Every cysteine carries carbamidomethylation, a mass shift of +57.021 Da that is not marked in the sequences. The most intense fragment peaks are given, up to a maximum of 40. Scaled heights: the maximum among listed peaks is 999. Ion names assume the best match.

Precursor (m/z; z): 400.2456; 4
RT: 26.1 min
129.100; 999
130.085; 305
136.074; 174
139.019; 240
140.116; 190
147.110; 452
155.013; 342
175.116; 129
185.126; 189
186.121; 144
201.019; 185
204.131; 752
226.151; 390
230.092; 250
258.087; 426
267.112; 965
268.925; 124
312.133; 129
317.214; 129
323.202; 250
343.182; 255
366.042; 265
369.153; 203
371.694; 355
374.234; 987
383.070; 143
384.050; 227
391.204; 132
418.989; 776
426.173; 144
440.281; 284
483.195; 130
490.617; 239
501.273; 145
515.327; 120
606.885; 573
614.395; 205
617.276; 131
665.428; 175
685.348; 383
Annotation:
147.110 y1
440.281 y4
665.428 y6
606.885 y11 2+
490.617 y13 3+
226.151 b2
129.100 y1-H2O
130.085 y1-NH3
369.153 b3-NH3
Hits:
  KPCPPKPKPKPPVK (good, 90%)
Mods: only the fixed ones
Chemical formula: C75H128N20O16S
Intensity explained: 29%
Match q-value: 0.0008
Neutral mass: 1596.953 Da
Order taken from the database: P4-K8, P9-K10, P11-V13

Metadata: Experimental condition: organism: Nicotiana benthamiana. The protein sample was treated with trypsin for digestion. Peptides were fragmented with HCD and the spectra were recorded on Orbitrap Exploris 480.